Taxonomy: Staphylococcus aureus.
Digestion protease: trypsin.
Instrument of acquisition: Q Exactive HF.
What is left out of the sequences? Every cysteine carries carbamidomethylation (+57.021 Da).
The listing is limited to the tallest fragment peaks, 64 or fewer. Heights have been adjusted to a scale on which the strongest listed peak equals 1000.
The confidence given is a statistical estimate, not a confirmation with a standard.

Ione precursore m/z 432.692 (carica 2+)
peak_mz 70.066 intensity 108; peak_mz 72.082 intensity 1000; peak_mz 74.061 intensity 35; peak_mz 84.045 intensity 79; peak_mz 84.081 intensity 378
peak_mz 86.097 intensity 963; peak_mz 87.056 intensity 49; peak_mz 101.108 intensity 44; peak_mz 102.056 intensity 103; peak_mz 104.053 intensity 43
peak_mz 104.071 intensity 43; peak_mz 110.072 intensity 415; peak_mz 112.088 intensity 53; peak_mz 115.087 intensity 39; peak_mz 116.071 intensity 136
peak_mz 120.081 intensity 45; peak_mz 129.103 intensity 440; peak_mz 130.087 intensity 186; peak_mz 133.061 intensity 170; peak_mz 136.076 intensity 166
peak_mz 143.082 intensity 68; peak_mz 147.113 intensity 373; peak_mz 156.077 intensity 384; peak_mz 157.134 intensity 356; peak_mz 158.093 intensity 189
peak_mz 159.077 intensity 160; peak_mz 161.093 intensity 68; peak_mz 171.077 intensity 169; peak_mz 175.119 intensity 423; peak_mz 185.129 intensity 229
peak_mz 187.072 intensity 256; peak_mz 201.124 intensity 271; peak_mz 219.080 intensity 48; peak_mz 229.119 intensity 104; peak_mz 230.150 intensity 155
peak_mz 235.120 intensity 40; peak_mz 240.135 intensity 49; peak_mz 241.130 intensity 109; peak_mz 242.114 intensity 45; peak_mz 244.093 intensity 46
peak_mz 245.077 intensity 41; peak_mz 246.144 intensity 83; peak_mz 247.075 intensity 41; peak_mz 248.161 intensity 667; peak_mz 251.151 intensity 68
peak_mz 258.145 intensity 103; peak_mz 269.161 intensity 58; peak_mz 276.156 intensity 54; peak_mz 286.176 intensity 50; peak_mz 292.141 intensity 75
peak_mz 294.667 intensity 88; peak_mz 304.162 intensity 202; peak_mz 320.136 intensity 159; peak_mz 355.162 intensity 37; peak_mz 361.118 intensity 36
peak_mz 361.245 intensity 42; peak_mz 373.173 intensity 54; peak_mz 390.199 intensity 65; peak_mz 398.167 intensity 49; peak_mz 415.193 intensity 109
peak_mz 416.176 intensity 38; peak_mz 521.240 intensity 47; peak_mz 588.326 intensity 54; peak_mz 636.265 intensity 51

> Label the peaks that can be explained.
y1 +K (147.113) | y2 +E (276.156) | y3 +N (390.199) | y4 +M (521.240) | y5 +D (636.265) | b2 +VE (229.119) | y1-H2O (129.103) | y1-NH3 (130.087) | y2-H2O (258.145) | y3-NH3 (373.173) | a2 (201.124) | int DMN (361.118) | imm(V) (72.082) | imm(E-H2O) (84.045) | imm(K-NH3) (84.081) | imm(N) (87.056) | imm(K) (101.108) | imm(E) (102.056) | imm(M) (104.053)

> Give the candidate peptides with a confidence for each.
VEDMNEK, probability 0.99